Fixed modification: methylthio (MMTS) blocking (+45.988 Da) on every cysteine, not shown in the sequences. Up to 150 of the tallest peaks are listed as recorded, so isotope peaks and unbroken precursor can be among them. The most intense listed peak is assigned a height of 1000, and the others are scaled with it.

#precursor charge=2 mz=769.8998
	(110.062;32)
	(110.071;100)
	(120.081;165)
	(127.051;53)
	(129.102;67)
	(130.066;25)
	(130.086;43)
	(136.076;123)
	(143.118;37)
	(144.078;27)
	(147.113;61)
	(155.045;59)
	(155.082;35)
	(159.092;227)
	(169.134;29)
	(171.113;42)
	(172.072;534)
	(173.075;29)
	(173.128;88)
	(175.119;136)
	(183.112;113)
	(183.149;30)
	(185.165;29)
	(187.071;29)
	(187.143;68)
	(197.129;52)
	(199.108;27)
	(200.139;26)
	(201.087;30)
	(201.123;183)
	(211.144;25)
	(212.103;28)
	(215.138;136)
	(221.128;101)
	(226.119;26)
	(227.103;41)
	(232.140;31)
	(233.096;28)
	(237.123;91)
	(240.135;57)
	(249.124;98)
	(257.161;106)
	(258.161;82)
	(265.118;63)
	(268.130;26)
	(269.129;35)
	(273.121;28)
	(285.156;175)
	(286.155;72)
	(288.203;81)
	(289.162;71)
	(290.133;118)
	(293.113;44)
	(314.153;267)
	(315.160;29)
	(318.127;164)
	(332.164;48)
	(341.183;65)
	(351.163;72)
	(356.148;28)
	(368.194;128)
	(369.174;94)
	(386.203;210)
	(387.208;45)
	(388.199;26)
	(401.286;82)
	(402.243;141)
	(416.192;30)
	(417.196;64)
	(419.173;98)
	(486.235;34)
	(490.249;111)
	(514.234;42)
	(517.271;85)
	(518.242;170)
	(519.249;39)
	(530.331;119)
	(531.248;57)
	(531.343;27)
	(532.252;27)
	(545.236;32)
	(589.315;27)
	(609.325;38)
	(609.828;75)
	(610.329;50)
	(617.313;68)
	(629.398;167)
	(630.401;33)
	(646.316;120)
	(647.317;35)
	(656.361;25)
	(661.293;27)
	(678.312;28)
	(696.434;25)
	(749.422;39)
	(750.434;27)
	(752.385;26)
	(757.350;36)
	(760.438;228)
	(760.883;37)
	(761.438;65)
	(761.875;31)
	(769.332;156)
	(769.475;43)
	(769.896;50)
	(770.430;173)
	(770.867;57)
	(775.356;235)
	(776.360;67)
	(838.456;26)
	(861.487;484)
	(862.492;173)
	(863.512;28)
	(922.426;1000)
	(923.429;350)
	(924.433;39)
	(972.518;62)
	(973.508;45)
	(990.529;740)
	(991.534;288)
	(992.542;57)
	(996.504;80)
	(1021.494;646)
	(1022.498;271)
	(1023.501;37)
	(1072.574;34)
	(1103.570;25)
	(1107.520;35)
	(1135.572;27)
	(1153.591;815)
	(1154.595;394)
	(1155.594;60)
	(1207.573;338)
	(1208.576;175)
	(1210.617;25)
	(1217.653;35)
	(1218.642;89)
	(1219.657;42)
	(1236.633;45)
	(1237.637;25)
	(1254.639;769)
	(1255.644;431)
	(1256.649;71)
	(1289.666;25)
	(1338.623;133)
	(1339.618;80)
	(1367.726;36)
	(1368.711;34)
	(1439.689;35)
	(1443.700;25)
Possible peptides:
  GNITYETMVEILR 99%
Mods: none; Error: +2.6 ppm; Matched intensity: 48%; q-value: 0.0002; Order not shown by the fragments: G1-N2
Peak labels: 136.08 -> Y immonium; 144.08 -> a2; 155.05 -> b2-NH3; 172.07 -> b2; 173.08 -> b2+i; 175.12 -> y1; 187.14 -> internal-IT-CO; 197.13 -> internal-IT-H2O; 215.14 -> internal-IT; 233.10 -> internal-TM; 237.12 -> internal-TY-CO; 257.16 -> a3; 265.12 -> internal-TY; 268.13 -> b3-NH3; 285.16 -> b3; 288.20 -> y2; 293.11 -> internal-YE; 314.15 -> internal-TMV-H2O; 315.16 -> internal-TMV-H2O+i; 332.16 -> internal-TMV; 368.19 -> b4-H2O; 369.17 -> b4-NH3; 386.20 -> b4; 387.21 -> b4+i; 401.29 -> y3; 530.33 -> y4; 629.40 -> y5; 630.40 -> y5+i; 678.31 -> b6; 760.44 -> y6; 761.44 -> y6+i; 769.90 -> p(2+); 861.49 -> y7; 862.49 -> y7+i; 972.52 -> y8-H2O; 973.51 -> y8-NH3; 990.53 -> y8; 991.53 -> y8+i; 992.54 -> y8+2i; 1135.57 -> y9-H2O; 1153.59 -> y9; 1154.60 -> y9+i; 1155.59 -> y9+2i; 1236.63 -> y10-H2O; 1237.64 -> y10-H2O+i; 1254.64 -> y10; 1255.64 -> y10+i; 1256.65 -> y10+2i; 1367.73 -> y11

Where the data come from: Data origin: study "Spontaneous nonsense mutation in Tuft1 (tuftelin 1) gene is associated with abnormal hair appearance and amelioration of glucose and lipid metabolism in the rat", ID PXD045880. The origin of the sample is Rattus norvegicus. The digest was prepared with trypsin. Run on Orbitrap Exploris 480, fragmented with HCD.